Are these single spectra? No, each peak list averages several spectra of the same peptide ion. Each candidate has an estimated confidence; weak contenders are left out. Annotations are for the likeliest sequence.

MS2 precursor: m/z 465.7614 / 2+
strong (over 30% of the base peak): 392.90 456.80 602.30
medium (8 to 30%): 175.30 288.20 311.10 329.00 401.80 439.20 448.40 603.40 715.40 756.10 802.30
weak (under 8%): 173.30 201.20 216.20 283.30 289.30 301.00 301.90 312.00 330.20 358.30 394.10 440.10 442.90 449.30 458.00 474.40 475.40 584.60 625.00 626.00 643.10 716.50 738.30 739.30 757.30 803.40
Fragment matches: 175.30 (y1), 288.20 (y2), 474.40 (y3), 602.30 (y4), 715.40 (y5), 802.30 (y6), 401.80 (y6 2+), 216.20 (b3), 329.00 (b4), 643.10 (b6), 756.10 (b7), 392.90 (y6-H2O 2+), 311.10 (b4-H2O), 439.20 (b5-H2O), 738.30 (b7-H2O), 301.00 (a4), 456.80 (precursor-H2O 2+), 603.40 (y4 M+1), 716.50 (y5 M+1), 803.40 (y6 M+1)
Peptide call: GASIQWLR - near certain, 99%
Modified residues: none; Bonds covered: 6 of 7; Taxon: Escherichia coli; Residues whose order the peaks leave open: G1-A2

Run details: Sampled organism(s): Escherichia coli. Note that fragmentation was by CID. The fragment scans are low resolution (about ±0.5 m/z).